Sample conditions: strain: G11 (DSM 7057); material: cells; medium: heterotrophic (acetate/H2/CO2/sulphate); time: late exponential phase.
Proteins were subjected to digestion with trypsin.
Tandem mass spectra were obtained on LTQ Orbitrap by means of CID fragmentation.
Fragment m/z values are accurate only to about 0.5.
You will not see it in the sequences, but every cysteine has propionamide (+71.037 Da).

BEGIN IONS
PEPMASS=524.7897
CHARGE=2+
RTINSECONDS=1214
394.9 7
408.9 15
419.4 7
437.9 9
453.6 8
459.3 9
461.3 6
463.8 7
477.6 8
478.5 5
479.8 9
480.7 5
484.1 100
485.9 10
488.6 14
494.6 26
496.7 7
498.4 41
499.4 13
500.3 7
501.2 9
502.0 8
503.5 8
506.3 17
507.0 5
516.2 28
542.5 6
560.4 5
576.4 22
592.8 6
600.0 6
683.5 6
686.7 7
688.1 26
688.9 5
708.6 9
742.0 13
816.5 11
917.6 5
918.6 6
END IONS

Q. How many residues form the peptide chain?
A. 9 amino acid residues.

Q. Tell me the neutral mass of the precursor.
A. Multiplying (m/z − 1.00728) by 2 gives a neutral mass of 1047.565 Da.

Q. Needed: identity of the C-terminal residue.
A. Lysine (K).

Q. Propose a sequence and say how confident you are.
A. MTKAELVEK
Estimated confidence: good, 95%
Not ruled out: -

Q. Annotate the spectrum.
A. 408.9: y7(2+), 488.6: y4, 816.5: y7, 459.3: y8(2+), 917.6: y8

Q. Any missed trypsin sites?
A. Number missed: 1, directly after K3.